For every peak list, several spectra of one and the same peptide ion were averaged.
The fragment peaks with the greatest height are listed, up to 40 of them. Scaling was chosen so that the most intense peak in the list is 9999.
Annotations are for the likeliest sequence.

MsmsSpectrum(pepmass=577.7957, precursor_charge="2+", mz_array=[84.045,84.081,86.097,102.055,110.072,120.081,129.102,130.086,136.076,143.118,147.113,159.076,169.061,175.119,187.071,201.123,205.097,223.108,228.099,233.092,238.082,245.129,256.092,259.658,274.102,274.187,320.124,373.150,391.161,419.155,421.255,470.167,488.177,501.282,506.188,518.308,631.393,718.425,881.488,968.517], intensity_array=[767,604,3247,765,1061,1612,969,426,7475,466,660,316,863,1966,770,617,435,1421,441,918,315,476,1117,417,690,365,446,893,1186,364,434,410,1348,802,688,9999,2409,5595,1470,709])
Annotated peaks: y1 = 175.119 | y2 = 274.187 | y3 = 421.255 | y4 = 518.308 | y5 = 631.393 | y6 = 718.425 | y7 = 881.488 | y8 = 968.517 | b2 = 187.071 | b3 = 274.102 | y4-NH3 = 501.282 | b2-H2O = 169.061 | b3-H2O = 256.092 | b4-H2O = 419.155 | b5-H2O = 506.188 | a1 = 102.055 | a2 = 159.076 | internal SL = 201.123 | internal PF = 245.129 | imm E-H2O = 84.045 | imm L/I = 86.097 | imm F = 120.081 | imm Y = 136.076
Call: EGSYSLPFVR 0.99
Chemical formula: C53H79N13O16 | Monoisotopic mass: 1153.5768 Da | Matched intensity: 78% | Bond coverage: 8 of 9

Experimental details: Sample organism: Escherichia coli. Fragmentation type: HCD.